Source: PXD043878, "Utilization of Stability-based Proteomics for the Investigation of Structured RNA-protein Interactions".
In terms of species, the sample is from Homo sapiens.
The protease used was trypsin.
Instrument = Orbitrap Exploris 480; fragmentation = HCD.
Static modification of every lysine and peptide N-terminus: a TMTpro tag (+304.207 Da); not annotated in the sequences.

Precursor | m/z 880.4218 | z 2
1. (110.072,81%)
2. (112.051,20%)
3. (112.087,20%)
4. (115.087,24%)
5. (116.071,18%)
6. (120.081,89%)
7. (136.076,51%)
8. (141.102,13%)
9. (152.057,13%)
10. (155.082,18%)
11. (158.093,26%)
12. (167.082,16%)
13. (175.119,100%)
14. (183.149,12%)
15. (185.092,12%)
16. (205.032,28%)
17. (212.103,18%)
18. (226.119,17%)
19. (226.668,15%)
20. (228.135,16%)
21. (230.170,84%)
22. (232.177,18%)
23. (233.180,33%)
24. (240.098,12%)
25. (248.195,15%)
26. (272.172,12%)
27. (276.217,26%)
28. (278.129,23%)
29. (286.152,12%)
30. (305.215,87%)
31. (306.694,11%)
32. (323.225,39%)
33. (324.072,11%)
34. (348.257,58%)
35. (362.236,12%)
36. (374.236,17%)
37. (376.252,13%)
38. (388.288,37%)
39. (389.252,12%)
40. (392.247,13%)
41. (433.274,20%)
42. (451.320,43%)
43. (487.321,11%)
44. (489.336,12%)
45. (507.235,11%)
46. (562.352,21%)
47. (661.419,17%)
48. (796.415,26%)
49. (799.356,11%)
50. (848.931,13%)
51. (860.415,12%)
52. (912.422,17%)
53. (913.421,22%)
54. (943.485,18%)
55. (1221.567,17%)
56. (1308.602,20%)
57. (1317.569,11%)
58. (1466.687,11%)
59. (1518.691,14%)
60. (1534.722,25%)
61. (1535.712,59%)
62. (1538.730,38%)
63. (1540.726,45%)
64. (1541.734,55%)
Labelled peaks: 175.119 y1; 278.129 y2; 507.235 y4; 1221.567 y10; 1308.602 y11; 860.415 b5; 158.093 y1-NH3; 796.415 b5-CH4SO; 943.485 b6-CH4SO; 112.087 imm(R-NH3); 120.081 imm(F); 136.076 imm(Y); 305.215 intact tag
Best match: M[Oxidation]SSYAFFVQTCR, probability 0.99
Theoretical neutral mass: 1758.8394 Da
Explained intensity: 29%
Order not shown by the fragments: S3-A5, F6-V8, Q9-T10